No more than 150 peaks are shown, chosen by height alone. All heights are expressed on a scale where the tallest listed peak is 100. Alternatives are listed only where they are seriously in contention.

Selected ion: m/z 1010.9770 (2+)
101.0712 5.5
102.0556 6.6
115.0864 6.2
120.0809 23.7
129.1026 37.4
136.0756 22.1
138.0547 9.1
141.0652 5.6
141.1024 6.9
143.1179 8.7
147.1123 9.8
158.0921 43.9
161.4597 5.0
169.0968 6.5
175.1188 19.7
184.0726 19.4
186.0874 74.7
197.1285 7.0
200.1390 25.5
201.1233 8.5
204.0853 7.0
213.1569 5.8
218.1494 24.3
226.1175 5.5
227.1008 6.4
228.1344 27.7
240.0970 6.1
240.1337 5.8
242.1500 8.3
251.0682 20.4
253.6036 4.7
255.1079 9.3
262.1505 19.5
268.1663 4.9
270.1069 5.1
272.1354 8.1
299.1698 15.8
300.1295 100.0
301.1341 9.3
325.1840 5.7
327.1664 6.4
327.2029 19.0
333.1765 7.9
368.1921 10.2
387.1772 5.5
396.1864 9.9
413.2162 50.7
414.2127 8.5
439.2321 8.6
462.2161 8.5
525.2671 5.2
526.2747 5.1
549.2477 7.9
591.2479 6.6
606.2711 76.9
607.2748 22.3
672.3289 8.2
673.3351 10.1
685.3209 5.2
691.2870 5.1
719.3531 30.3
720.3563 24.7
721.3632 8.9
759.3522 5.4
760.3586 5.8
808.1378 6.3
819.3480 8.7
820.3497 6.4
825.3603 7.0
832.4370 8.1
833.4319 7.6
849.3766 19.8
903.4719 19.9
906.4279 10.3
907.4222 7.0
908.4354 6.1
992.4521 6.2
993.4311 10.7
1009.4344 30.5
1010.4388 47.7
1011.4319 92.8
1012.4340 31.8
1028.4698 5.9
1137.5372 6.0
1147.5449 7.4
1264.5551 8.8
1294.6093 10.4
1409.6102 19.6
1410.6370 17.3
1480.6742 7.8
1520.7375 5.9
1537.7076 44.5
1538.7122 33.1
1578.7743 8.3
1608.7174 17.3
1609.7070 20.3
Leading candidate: (cam)-GANLAGADFEDALIGSEDAK (confidence 0.75); or something else (confidence 0.25)
Precursor neutral mass: 2019.939 Da
Identified fragments: 102.0556 = imm(E); 120.0809 = imm(F); 129.1026 = y1-H2O; 147.1123 = y1; 158.0921 = a2; 186.0874 = b2; 200.1390 = y2-H2O; 201.1233 = y2-NH3; 218.1494 = y2; 228.1344 = int. NL; 242.1500 = int. LAG; 272.1354 = a3; 299.1698 = int. ANL; 300.1295 = b3; 301.1341 = b3 13C; 333.1765 = y3; 396.1864 = b4-NH3; 413.2162 = b4; 462.2161 = y4; 549.2477 = y5; 606.2711 = y6; 607.2748 = y6 13C; 719.3531 = y7; 720.3563 = y7 13C; 721.3632 = y7 13C2; 832.4370 = y8; 903.4719 = y9; 1147.5449 = y11; 1294.6093 = y12; 1480.6742 = y14; 1537.7076 = y15; 1538.7122 = y15 13C; 1608.7174 = y16; 1609.7070 = y16 13C

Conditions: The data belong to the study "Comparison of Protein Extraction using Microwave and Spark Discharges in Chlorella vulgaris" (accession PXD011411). Derived from Chlorella vulgaris. Conditions of this sample: material: whole cells; treatment: spark discharge; extract: pellet; time: directly processed. enzyme=trypsin. Measured on Q Exactive (HCD).